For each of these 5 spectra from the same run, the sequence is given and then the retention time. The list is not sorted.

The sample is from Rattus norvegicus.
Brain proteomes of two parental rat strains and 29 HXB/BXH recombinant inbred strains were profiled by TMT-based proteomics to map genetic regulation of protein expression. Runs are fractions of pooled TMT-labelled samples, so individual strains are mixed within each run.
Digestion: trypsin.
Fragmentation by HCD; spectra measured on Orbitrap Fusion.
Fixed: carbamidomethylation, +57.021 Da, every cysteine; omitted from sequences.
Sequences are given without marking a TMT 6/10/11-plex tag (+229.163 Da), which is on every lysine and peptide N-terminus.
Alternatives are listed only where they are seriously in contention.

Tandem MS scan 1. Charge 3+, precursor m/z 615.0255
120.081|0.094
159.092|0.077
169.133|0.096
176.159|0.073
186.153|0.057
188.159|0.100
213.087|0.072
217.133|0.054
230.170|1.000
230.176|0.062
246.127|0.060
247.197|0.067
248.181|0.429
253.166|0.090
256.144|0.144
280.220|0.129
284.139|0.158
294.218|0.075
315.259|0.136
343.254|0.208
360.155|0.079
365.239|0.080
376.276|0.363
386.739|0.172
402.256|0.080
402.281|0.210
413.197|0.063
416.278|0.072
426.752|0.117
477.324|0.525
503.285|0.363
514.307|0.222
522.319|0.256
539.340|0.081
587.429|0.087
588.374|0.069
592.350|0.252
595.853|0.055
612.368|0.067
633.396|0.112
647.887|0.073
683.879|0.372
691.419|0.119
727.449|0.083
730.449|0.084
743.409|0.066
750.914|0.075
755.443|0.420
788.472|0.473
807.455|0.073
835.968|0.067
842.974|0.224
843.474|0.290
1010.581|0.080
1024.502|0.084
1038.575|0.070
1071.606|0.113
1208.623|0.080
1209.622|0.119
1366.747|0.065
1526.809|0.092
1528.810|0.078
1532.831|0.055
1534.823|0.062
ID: LCLRPWPVDTK (0.99)
Ion assignments: 159.09 = Imm-W, 230.17 = cleaved tag, 256.14 = internal PW-CO, 284.14 = internal PW, 315.26 = a1, 343.25 = b1, 376.28 = y1, 386.74 = b4^2, 426.75 = b5-NH3^2, 477.32 = y2, 503.29 = b2, 588.37 = a3, 592.35 = y3, 683.88 = b9^2, 691.42 = y4, 750.91 = y10^2, 755.44 = b4-NH3, 788.47 = y5, 1038.58 = b6-NH3, 1071.61 = y7, 1366.75 = b9
RT: 40.5 min

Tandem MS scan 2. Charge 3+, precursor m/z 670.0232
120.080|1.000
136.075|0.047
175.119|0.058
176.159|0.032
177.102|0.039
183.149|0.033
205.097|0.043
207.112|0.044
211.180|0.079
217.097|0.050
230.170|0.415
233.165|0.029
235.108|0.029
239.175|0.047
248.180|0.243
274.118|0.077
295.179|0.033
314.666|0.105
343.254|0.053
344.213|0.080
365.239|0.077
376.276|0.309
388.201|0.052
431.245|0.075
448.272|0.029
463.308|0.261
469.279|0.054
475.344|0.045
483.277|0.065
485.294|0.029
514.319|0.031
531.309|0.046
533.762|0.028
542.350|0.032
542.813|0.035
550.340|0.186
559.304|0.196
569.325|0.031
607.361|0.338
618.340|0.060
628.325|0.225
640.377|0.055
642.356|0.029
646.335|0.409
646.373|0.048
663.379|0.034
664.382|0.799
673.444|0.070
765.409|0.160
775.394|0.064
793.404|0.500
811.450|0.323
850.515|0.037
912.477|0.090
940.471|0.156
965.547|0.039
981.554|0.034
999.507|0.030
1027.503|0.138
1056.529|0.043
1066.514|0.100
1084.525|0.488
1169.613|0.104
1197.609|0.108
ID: NSQSFFSGLFGGSSK (0.99)
Ion assignments: 120.08 = Imm-F, 177.10 = internal FG-CO, 205.10 = internal FG, 207.11 = internal SF-CO, 217.10 = internal SF-H2O, 230.17 = cleaved tag, 235.11 = internal SF, 295.18 = y4-H2O^2, 344.21 = b1, 376.28 = y1, 431.25 = b2, 463.31 = y2, 531.31 = a3, 550.34 = y3, 559.30 = b3, 607.36 = y4, 618.34 = a4, 628.33 = b4-H2O, 646.34 = b4, 646.37 = y5-H2O, 664.38 = y5, 765.41 = a5, 775.39 = b5-H2O, 793.40 = b5, 811.45 = y6, 912.48 = a6, 940.47 = b6, 981.55 = y8, 999.51 = a7, 1027.50 = b7, 1056.53 = a8, 1066.51 = b8-H2O, 1084.53 = b8, 1169.61 = a9, 1197.61 = b9
RT: 51.1 min

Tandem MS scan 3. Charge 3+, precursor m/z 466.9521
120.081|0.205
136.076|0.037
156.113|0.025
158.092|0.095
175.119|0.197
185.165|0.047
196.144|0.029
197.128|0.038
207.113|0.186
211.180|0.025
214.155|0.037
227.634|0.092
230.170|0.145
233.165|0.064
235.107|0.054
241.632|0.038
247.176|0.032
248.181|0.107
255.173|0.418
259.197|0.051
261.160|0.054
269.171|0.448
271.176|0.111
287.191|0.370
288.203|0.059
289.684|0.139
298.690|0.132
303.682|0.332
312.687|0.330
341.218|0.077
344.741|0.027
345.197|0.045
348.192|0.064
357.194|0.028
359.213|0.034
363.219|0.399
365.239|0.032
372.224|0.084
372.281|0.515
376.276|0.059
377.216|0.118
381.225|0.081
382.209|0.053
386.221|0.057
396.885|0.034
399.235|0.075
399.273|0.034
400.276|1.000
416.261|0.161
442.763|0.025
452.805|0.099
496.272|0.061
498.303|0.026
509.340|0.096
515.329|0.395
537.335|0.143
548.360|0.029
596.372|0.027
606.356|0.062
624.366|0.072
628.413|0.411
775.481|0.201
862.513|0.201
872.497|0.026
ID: GLHSFLVQIR (0.99)
Ion assignments: 120.08 = Imm-F, 158.09 = y1-NH3, 175.12 = y1, 207.11 = internal SF-CO, 230.17 = cleaved tag, 233.17 = internal FL-CO, 235.11 = internal SF, 259.20 = a1, 261.16 = internal FL, 269.17 = b3^2, 271.18 = y2-NH3, 287.19 = b1, 288.20 = y2, 303.68 = b4-H2O^2, 312.69 = b4^2, 341.22 = internal LVQ, 348.19 = internal SFL, 372.28 = a2, 377.22 = b5-H2O^2, 386.22 = b5^2, 399.24 = y3-NH3, 400.28 = b2, 416.26 = y3, 442.76 = b6^2, 498.30 = y4-NH3, 509.34 = a3, 515.33 = y4, 537.34 = b3, 596.37 = a4, 606.36 = b4-H2O, 624.37 = b4, 628.41 = y5, 775.48 = y6, 862.51 = y7
RT: 36.9 min

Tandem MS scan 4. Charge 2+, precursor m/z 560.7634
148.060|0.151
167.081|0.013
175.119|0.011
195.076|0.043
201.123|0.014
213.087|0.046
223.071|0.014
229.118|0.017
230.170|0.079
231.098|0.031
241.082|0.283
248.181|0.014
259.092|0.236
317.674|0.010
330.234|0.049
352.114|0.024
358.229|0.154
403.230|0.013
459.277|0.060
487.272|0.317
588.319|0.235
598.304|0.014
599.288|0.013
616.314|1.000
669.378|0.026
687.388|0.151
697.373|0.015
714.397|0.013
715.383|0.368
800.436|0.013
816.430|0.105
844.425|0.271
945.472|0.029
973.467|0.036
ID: QEEVEEE (0.99)
Ion assignments: 148.06 = y1, 201.12 = internal EV-CO, 229.12 = internal EV, 230.17 = cleaved tag, 259.09 = y2-H2O, 330.23 = a1, 358.23 = b1, 459.28 = a2, 487.27 = b2, 588.32 = a3, 598.30 = b3-H2O, 599.29 = b3-NH3, 616.31 = b3, 687.39 = a4, 697.37 = b4-H2O, 715.38 = b4, 816.43 = a5, 844.43 = b5, 945.47 = a6, 973.47 = b6
RT: 16.3 min

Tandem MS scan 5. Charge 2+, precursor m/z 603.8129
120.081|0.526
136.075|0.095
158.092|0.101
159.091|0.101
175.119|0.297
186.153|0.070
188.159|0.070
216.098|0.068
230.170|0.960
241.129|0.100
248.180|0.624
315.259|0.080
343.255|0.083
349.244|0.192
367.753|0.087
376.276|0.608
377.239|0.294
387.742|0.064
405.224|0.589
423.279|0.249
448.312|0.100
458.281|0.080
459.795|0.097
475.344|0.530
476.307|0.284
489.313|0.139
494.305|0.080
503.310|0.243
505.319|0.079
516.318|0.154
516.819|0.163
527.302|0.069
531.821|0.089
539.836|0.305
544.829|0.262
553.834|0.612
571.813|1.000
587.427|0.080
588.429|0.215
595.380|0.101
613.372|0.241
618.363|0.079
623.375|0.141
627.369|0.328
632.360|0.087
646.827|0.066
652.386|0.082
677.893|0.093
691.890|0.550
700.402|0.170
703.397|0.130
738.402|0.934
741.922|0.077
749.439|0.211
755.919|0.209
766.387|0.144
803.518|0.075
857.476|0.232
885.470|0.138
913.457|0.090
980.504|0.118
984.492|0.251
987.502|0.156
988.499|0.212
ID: FVFDFM[Oxidation]R (0.99)
Ion assignments: 120.08 = Imm-F, 158.09 = y1-NH3, 175.12 = y1, 230.17 = cleaved tag, 349.24 = a1, 377.24 = b1, 405.22 = y3-CH4SO, 448.31 = a2, 476.31 = b2, 571.81 = prec-CH4SO^2, 595.38 = a3, 623.38 = b3, 738.40 = b4, 766.39 = y6-CH4SO, 857.48 = a5, 885.47 = b5
RT: 47.2 min